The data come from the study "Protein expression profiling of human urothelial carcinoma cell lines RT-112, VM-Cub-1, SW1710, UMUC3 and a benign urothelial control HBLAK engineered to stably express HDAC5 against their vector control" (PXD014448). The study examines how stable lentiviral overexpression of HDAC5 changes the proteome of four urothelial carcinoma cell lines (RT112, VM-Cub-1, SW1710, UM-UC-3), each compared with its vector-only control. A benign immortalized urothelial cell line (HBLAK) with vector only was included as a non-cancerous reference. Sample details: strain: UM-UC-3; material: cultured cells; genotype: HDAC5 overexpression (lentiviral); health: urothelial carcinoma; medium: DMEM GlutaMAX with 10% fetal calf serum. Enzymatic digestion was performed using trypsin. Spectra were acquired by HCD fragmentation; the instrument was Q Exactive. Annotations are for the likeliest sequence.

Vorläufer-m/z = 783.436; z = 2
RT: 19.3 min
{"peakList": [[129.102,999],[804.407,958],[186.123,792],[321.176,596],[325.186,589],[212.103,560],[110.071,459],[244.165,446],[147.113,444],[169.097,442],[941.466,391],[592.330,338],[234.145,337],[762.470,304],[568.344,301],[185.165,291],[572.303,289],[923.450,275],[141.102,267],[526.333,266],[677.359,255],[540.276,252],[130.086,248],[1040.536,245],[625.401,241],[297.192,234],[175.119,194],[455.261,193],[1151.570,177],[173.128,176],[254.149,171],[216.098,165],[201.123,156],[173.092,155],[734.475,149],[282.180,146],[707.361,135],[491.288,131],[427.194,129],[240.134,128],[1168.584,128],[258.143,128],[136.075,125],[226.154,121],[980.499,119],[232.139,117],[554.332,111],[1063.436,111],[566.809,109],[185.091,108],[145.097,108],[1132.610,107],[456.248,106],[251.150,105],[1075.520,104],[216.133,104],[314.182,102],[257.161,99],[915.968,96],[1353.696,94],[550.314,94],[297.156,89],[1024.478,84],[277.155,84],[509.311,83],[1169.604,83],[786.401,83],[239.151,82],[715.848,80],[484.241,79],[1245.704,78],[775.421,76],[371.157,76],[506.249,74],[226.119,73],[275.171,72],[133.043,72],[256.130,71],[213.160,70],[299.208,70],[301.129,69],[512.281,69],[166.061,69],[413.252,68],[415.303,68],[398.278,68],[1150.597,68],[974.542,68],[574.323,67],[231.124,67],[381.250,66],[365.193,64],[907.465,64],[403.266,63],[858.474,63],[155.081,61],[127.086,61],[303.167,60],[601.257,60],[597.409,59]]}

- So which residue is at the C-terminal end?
  K (lysine).

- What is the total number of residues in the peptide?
  The peptide has 14 residues.

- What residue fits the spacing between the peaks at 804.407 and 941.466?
  Spacing 137.059 -> histidine (H), residue mass 137.059.

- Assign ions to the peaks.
  147.113 = y1+ +K, 234.145 = y2+ +S, 321.176 = y3+ +S, 491.288 = y5+ +GI, 592.330 = y6+ +T, 707.361 = y7+ +D, 804.407 = y8+ +P, 941.466 = y9+ +H, 1040.536 = y10+ +V, 1168.584 = y11+ +Q, 1353.696 = y12+ +K[Carbamidomethyl], 677.359 = y12++, 213.160 = b2+ +VL, 398.278 = b3+ +K[Carbamidomethyl], 526.333 = b4+ +Q, 625.401 = b5+ +V, 762.470 = b6+ +H, 974.542 = b8+ +PD, 1132.610 = b10+ +TG, 566.809 = b10++, 1245.704 = b11+ +I, 129.102 = y1-H2O+, 130.086 = y1-NH3+, 216.133 = y2-H2O+, 303.167 = y3-H2O+, 574.323 = y6-H2O+, 786.401 = y8-H2O+, 923.450 = y9-H2O+, 1150.597 = y11-H2O+, 1151.570 = y11-NH3+, 381.250 = b3-NH3+, 509.311 = b4-NH3+, 185.165 = a2+, 597.409 = a5+, 173.128 = internal IS-CO, 201.123 = internal IS, 240.134 = internal GIS-H2O, 258.143 = internal GIS, 299.208 = internal LK[Carbamidomethyl], 314.182 = internal K[Carbamidomethyl]Q, 365.193 = internal QVH, 371.157 = internal PDTG, 413.252 = internal K[Carbamidomethyl]QV, 484.241 = internal PDTGI, 110.071 = H immonium

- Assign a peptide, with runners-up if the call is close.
  VLK[Carbamidomethyl]QVHPDTGISSK (high)

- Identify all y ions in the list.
  y1, y2, y3, y5, y6, y7, y8, y9, y10, y11 and y12.